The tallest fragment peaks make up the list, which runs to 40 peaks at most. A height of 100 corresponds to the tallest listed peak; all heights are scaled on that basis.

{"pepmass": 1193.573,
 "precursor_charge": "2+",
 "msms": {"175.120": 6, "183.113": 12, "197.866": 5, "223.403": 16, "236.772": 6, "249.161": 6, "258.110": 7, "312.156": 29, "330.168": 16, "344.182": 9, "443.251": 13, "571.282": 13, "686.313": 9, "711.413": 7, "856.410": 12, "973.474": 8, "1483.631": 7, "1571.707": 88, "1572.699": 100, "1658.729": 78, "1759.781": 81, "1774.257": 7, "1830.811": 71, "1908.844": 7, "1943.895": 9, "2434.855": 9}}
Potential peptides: {"VTEILATSPTSWEDAVDN[Ammonia-loss]GLER": "35%"}
Measured neutral mass: 2385.131 Da
Fragment matches:
y1 175.120
y5 571.282
y6 686.313
y8 856.410
y14 1571.707
y15 1658.729
y16 1759.781
y17 1830.811
y18 1943.895
b3 330.168
b4 443.251
b2-H2O 183.113
b3-H2O 312.156
internal TEI 344.182
y14 isotope 1572.699

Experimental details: Taxon: Nitrososphaera viennensis EN76. Sample conditions: strain: EN76; material: cells; treatment: copper limitation (TETA chelator); time: 13 days; extract: TRIzol protein extract. The sample was digested using trypsin. Recorded on Q Exactive Plus. These are deconvoluted peaks, so an ion of higher charge, the precursor included, can appear at its 1+ m/z.